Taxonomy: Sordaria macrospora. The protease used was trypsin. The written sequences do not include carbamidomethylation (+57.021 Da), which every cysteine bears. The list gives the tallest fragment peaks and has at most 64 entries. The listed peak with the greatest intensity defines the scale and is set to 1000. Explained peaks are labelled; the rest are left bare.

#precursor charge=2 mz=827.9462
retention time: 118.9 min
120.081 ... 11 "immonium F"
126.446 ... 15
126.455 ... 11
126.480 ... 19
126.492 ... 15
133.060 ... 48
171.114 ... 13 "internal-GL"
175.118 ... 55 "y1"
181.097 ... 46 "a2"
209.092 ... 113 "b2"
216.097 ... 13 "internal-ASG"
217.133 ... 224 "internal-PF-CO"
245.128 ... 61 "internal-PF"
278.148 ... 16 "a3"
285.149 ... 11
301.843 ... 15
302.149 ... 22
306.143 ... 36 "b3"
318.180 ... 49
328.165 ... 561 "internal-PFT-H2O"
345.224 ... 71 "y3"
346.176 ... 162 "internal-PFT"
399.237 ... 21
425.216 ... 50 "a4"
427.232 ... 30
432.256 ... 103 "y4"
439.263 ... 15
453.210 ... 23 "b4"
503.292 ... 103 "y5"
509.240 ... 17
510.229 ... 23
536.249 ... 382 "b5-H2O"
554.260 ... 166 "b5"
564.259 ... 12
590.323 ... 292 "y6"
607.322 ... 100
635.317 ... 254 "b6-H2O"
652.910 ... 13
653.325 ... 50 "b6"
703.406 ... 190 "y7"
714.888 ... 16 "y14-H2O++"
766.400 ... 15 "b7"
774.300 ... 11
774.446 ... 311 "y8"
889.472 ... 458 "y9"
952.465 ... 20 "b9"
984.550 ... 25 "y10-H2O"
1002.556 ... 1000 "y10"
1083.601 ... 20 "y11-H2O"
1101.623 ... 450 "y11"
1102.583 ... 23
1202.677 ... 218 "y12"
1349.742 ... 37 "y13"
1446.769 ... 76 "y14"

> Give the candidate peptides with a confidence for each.
#1 [-17.0265]-QPPFTVLDALSASGLR (99%)